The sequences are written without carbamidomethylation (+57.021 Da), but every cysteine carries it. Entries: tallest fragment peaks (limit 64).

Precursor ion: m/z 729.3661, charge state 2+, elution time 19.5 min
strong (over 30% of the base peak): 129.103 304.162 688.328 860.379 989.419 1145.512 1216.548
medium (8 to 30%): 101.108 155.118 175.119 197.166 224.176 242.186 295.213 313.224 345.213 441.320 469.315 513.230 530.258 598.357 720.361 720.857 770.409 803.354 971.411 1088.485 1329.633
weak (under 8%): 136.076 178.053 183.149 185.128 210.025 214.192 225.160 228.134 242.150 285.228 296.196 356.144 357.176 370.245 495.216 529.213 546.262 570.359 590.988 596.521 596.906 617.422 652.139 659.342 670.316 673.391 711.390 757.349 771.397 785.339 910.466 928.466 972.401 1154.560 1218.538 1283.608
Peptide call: KLAGVEGN[Deamidated]GTPEER [near certain, 99%]
PTMs: deamidation on N8
Formula: C60H100N18O24
Matched intensity: 78%
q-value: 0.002
Neutral mass: 1456.718 Da
Fragment ions: y6 at 688.328, y12 at 1216.548, y9 at 989.419, y8 at 860.379, y11 at 1145.512, y2 at 304.162, y1 at 175.119, y4 at 530.258, y13 at 1329.633, b3 at 313.224, b8 at 770.409, y7 at 803.354, a5 at 441.320, b5 at 469.315, b2 at 242.186, precursor-NH3^2 at 720.857, y10 at 1088.485, precursor-H2O^2 at 720.361, y9-H2O at 971.411, a1 at 101.108, b2-H2O at 224.176, b6 at 598.357, y4-NH3 at 513.230, b3-H2O at 295.213, int(AGV) at 228.134, int(AGVE) at 357.176, b10 at 928.466, b12 at 1154.560, y7-H2O at 785.339, int(LAG) at 242.150, b2-NH3 at 225.160, a6 at 570.359, y6-H2O at 670.316, a2 at 214.192, int(LA) at 185.128, b13 at 1283.608, y9-NH3 at 972.401, a3 at 285.228, b4 at 370.245, b10-H2O at 910.466, int(PEE) at 356.144, b3-NH3 at 296.196, y9^2 at 495.216

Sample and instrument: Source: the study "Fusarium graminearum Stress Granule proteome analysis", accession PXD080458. Species sampled: Fusarium graminearum. Experimental condition: extract: stress granule-enriched fraction. Enzymatic digestion was performed using trypsin. Instrument: Q Exactive.